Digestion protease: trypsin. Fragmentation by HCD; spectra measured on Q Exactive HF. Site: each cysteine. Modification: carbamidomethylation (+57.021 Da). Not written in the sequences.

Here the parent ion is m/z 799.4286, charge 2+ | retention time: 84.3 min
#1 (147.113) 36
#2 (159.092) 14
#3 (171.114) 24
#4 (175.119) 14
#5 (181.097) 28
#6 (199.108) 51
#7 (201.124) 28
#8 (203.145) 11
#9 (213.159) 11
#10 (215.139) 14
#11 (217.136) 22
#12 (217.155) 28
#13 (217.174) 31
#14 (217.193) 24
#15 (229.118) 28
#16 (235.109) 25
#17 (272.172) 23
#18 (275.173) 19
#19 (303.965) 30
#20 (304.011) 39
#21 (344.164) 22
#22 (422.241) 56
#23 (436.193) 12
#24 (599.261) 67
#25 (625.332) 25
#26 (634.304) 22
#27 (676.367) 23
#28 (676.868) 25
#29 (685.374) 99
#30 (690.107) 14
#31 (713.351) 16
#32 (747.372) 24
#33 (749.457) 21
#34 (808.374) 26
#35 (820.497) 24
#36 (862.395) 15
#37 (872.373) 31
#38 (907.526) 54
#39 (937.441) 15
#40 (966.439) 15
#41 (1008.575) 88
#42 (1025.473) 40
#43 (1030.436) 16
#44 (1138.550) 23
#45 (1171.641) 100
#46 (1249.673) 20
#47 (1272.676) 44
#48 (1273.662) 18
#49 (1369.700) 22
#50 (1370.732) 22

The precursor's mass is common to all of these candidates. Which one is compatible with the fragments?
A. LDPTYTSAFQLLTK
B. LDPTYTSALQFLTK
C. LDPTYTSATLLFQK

C (LDPTYTSATLLFQK). Matched b and y ions per candidate: 9 for A, 9 for B and 11 for C.

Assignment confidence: very high
Ion assignments:
* 1171.641 = y10
* 685.374 = y12^2
* 1008.575 = y9
* 422.241 = y3
* 907.526 = y8
* 199.108 = int PT
* 1272.676 = y11
* 147.113 = y1
* 201.124 = a2
* 181.097 = int PT-H2O
* 229.118 = b2
* 676.868 = y12-NH3^2
* 171.114 = int PT-CO
* 820.497 = y7
* 676.367 = y12-H2O^2
* 749.457 = y6
* 275.173 = y2
* 215.139 = int TL